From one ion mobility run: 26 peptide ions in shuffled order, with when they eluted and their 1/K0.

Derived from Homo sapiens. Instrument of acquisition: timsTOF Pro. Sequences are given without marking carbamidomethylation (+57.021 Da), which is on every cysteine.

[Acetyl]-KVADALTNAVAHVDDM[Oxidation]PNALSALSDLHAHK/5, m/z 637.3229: 64.8 min, 1/K0 0.936
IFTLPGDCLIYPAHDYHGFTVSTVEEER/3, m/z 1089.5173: 82.1 min, 1/K0 1.159
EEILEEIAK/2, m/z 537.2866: 55.0 min, 1/K0 0.872
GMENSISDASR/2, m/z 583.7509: 26.7 min, 1/K0 0.885
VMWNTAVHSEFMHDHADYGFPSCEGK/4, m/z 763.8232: 59.5 min, 1/K0 0.932
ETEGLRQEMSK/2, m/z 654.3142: 20.9 min, 1/K0 0.932
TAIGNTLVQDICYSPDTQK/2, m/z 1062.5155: 65.9 min, 1/K0 1.187
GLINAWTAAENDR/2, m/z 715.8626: 58.5 min, 1/K0 0.993
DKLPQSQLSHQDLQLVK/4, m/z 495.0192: 45.9 min, 1/K0 0.783
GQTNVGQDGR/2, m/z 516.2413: 1.3 min, 1/K0 0.793
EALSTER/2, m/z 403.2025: 12.2 min, 1/K0 0.764
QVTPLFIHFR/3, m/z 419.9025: 61.9 min, 1/K0 0.769
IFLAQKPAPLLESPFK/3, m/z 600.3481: 72.6 min, 1/K0 0.840
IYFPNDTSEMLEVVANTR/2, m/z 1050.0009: 90.2 min, 1/K0 1.184
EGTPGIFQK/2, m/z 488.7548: 35.3 min, 1/K0 0.834
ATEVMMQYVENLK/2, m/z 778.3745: 69.3 min, 1/K0 1.067
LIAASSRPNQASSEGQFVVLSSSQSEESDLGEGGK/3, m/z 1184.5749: 58.2 min, 1/K0 1.111
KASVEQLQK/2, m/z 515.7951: 10.8 min, 1/K0 0.835
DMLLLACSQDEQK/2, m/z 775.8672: 58.5 min, 1/K0 1.037
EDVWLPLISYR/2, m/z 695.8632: 89.9 min, 1/K0 0.972
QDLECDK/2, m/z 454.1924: 8.9 min, 1/K0 0.794
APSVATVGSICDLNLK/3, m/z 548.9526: 65.7 min, 1/K0 0.834
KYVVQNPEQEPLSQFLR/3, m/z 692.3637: 64.9 min, 1/K0 0.870
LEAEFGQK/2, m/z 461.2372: 28.6 min, 1/K0 0.796
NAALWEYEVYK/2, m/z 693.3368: 62.4 min, 1/K0 0.987
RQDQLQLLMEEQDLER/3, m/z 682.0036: 63.5 min, 1/K0 0.862